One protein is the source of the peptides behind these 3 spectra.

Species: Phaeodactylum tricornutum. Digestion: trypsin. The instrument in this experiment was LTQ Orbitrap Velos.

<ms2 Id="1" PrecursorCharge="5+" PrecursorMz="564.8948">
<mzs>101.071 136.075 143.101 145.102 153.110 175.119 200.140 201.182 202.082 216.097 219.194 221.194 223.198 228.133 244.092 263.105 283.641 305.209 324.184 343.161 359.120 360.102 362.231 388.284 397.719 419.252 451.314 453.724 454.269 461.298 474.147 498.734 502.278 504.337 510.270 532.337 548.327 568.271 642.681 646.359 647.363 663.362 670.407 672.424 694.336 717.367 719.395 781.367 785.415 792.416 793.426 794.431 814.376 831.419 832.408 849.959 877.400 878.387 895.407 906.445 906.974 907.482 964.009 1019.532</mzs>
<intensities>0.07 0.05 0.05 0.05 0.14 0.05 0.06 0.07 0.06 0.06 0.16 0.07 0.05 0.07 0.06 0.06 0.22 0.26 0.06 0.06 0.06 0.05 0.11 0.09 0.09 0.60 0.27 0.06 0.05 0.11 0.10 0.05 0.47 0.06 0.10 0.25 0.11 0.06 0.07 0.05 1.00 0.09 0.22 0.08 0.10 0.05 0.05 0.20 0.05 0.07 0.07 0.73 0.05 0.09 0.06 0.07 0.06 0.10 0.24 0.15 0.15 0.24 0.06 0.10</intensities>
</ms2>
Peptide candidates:
  (itraq8)-GGLDFLK(itraq8)DDENINSQPFM(ox)R (0.99)
Identified fragments: 647.363: b4+, 794.431: b5+, 419.252: b2+, 502.278: y4-CH4SO+, 305.209: whole tag, 532.337: b3+, 907.482: b11++ 13C, 895.407: y7+, 283.641: y4++, 670.407: b7++, 781.367: y6+, 906.974: b11++, 362.231: b1+, 474.147: internal DDEN, 694.336: y5+, 878.387: y7-NH3+, 663.362: internal K(itraq8)DD, 849.959: b10++, 228.133: internal NI, 101.071: imm Q, 200.140: internal NI-CO, 359.120: internal DEN, 216.097: internal SQ, 504.337: a3+, 877.400: y7-H2O+, 202.082: internal NS, 244.092: internal EN, 360.102: internal DDE, 717.367: y6-CH4SO+, 175.119: y1+

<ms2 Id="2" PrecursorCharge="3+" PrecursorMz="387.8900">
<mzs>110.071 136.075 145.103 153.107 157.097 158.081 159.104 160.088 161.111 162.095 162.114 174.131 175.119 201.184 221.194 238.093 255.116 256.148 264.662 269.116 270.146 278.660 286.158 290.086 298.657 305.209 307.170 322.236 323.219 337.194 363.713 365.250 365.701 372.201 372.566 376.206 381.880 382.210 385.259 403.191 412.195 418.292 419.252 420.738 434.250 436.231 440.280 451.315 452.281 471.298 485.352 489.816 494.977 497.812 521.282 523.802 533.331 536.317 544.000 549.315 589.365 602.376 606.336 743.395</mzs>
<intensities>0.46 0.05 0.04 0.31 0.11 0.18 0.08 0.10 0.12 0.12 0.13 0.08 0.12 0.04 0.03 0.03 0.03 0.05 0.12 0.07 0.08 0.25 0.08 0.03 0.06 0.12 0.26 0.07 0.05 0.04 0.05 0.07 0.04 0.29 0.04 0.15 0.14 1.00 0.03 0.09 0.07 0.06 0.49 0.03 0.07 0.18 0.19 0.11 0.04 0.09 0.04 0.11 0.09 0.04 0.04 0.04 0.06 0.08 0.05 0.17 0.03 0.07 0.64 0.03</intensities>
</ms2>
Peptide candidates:
  (itraq8)-NHGINFR (0.90)
Identified fragments: 382.210: precursor-NH3+++, 606.336: y5+, 419.252: b1+, 110.071: imm H, 372.201: y6++, 307.170: b3++, 278.660: b2++, 436.231: y3+, 549.315: y4+, 381.880: precursor-H2O+++, 175.119: y1+, 270.146: b2-NH3++, 298.657: b3-NH3++, 363.713: b4++, 743.395: y6+, 420.738: b5++

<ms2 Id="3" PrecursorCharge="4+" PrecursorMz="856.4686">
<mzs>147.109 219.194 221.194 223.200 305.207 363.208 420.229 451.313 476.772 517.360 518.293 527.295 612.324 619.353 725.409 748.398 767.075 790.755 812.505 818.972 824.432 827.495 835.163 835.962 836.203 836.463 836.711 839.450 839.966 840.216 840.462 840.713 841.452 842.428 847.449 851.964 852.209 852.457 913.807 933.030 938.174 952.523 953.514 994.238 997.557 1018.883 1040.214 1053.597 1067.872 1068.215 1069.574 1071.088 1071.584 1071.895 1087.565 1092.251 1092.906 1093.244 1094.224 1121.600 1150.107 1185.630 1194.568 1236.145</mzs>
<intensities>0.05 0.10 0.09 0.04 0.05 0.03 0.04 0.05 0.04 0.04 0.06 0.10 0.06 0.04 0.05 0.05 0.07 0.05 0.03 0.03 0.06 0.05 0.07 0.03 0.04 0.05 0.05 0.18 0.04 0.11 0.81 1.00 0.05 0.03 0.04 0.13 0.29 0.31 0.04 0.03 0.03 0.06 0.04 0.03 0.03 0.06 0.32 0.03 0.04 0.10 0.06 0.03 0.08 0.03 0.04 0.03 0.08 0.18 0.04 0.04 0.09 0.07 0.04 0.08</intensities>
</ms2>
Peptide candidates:
  (itraq8)-GSYLNITAGTM(ox)EEVYK(itraq8)RAEYAK(itraq8) (0.99)
Identified fragments: 840.713: precursor-CH4SO++++ 13C, 840.462: precursor-CH4SO++++, 852.457: precursor-NH3++++ 13C, 852.209: precursor-NH3++++, 839.450: b5+, 851.964: precursor-H2O++++, 1150.107: y14++, 1236.145: y16++, 1071.584: y12++ 13C, 767.075: y14+++, 1185.630: y15++, 952.523: b6+, 612.324: b3+, 824.432: y16+++, 451.313: y1+, 725.409: b4+, 790.755: y15+++, 1121.600: y13++, 933.030: y10++, 818.972: y8++, 997.557: y11++, 1071.088: y12++, 1053.597: b7+

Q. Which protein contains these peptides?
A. Ribulose bisphosphate carboxylase large chain (rbcL, Q9TK52).

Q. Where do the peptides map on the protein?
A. GGLDFLKDDENINSQPFMR (199-217), GSYLNITAGTMEEVYKRAEYAK (241-262), NHGINFR (309-315).

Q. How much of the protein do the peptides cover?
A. 48 of 490 residues, which is 10%.